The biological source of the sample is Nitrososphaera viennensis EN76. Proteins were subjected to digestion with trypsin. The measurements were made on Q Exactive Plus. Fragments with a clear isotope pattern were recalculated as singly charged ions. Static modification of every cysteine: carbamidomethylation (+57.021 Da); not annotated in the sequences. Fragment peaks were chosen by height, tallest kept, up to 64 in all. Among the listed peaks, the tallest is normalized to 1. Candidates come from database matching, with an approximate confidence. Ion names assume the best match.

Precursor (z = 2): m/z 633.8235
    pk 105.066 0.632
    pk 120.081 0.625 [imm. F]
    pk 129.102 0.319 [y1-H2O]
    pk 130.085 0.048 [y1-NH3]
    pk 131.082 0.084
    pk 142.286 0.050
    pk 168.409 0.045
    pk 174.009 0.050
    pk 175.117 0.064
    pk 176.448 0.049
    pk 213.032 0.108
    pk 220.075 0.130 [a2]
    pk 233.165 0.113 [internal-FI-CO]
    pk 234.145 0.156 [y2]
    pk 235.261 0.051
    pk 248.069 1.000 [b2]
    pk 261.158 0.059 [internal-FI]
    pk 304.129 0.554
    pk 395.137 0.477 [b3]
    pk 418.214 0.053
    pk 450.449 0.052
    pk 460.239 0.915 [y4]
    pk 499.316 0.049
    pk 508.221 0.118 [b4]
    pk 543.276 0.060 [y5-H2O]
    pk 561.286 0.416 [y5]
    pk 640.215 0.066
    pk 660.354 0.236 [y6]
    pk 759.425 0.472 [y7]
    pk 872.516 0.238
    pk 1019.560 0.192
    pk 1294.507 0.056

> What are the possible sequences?
SCFIVVTPESK
Confidence: almost certain, 99%
Next best: none close

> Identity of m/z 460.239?
The signal at m/z 460.239 is annotated y4: the last 4 residues (PESK), charge 1+.